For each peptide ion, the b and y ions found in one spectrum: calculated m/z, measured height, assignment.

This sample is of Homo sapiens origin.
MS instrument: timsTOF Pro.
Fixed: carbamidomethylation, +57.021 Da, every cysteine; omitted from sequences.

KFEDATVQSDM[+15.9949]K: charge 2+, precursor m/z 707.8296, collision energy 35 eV
294.148, 61% "y2+"
405.213, 46% "b3+"
409.175, 47% "y3+"
496.207, 77% "y4+"
520.240, 54% "b4+"
591.277, 100% "b5+"
624.266, 59% "y5+"
692.325, 56% "b6+"
723.334, 70% "y6+"
791.393, 42% "b7+"
824.382, 42% "y7+"
895.419, 46% "y8+"
919.452, 73% "b8+"
1010.446, 66% "y9+"
1121.511, 66% "b10+"
1139.489, 24% "y10+"

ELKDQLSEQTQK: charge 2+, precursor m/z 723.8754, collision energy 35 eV
371.229, 100% "b3+"
504.278, 61% "y4+"
633.320, 45% "y5+"
720.352, 65% "y6+"
727.398, 36% "b6+"
833.436, 38% "y7+"
943.473, 11% "b8+"
1076.522, 19% "y9+"
1204.617, 69% "y10+"

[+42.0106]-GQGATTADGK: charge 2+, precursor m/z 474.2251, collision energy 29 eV
356.156, 100% "b4+"
390.198, 75% "y4+"
457.204, 89% "b5+"
491.246, 85% "y5+"
592.294, 79% "y6+"
720.352, 57% "y8+"
848.411, 41% "y9+"

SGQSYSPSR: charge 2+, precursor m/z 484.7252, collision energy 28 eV
359.204, 53% "y3+"
446.236, 41% "y4+"
609.299, 71% "y5+"
610.247, 65% "b6+"
696.331, 75% "y6+"
881.411, 100% "y8+"

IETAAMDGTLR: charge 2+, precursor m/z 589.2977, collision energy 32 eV
243.134, 63% "b2+"
288.203, 56% "y2+"
446.272, 41% "y4+"
561.299, 44% "y5+"
692.340, 44% "y6+"
763.377, 100% "y7+"
834.414, 36% "y8+"
935.461, 83% "y9+"
1003.477, 30% "b10+"
1064.504, 46% "y10+"

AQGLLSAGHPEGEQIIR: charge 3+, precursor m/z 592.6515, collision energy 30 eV
257.124, 100% "b3+"
370.208, 60% "b4+"
401.287, 45% "y3+"
471.256, 42% "y8++"
483.293, 19% "b5+"
529.346, 26% "y4+"
531.272, 54% "b11++"
603.815, 54% "y11++"
647.331, 63% "y12++"
703.873, 70% "y13++"
715.410, 51% "y6+"
760.415, 65% "y14++"
788.926, 68% "y15++"
801.418, 31% "b16++"
844.452, 61% "y7+"
852.955, 85% "y16++"
941.505, 60% "y8+"
1078.564, 20% "y9+"
1135.585, 27% "y10+"
1206.623, 24% "y11+"

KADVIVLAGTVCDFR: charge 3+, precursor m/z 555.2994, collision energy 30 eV
322.187, 54% "y2+"
370.239, 74% "b7++"
414.235, 39% "b4+"
437.214, 43% "y3+"
527.319, 53% "b5+"
597.245, 82% "y4+"
626.387, 100% "b6+"
696.313, 17% "y5+"
739.471, 53% "b7+"
797.361, 38% "y6+"
810.508, 21% "b8+"
854.383, 50% "y7+"
867.530, 39% "b9+"
925.420, 39% "y8+"
968.578, 59% "b10+"
1038.504, 14% "y9+"